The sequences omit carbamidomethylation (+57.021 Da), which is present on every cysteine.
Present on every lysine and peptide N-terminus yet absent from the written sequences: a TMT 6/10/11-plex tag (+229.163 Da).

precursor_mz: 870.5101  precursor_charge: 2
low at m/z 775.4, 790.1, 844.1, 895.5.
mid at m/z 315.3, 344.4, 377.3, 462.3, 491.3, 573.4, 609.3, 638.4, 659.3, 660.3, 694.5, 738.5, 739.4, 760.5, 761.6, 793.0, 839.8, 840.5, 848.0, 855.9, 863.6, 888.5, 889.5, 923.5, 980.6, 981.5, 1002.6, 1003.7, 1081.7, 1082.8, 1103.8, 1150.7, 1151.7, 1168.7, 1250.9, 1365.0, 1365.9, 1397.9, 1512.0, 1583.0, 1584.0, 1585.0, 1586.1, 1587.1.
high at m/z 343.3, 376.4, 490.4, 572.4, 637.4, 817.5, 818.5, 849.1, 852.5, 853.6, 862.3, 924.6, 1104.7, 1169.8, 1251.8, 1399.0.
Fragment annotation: 376.4 -> y1+ +K; 572.4 -> y3+ +PV; 760.5 -> y5+ +TS; 817.5 -> y6+ +G; 888.5 -> y7+ +A; 1002.6 -> y8+ +N; 1103.8 -> y9+ +T; 1397.9 -> y11+ +FF; 343.3 -> b1+ +L; 490.4 -> b2+ +F; 637.4 -> b3+ +F; 738.5 -> b4+ +T; 852.5 -> b5+ +N; 923.5 -> b6+ +A; 980.6 -> b7+ +G; 1081.7 -> b8+ +T; 1168.7 -> b9+ +S; 1150.7 -> b9-H2O+; 1151.7 -> b9-NH3+; 315.3 -> a1+; 462.3 -> a2+; 609.3 -> a3+; 895.5 -> a6+; 377.3 -> y1+ M+1; 573.4 -> y3+ M+1; 638.4 -> b3+ M+1; 739.4 -> b4+ M+1; 818.5 -> y6+ M+1
Possible identities:
1) LFFTNAGTSPVK (prob. 99%)
Elemental formula: C76[13C]8H132N16[15N]2O21
Theoretical neutral mass: 1739.0024 Da
Bond coverage: 10 of 11
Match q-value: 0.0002
Source protein: AP-3 complex subunit beta (PAPYR_3863, A0ABQ8URH9)
Protein positions: 865-876
Protein's organism: Paratrimastix pyriformis
Measured neutral mass: 1739.006 Da
Stretches of unproven order: P10-V11

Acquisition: Organism: Paratrimastix pyriformis. Experimental condition: material: cells; tmt channels: differential centrifugation subcellular fractions (LOPIT). The digestion used trypsin. These are CID spectra acquired on Orbitrap Fusion. Fragments were measured at unit resolution, so match them within 0.5 m/z.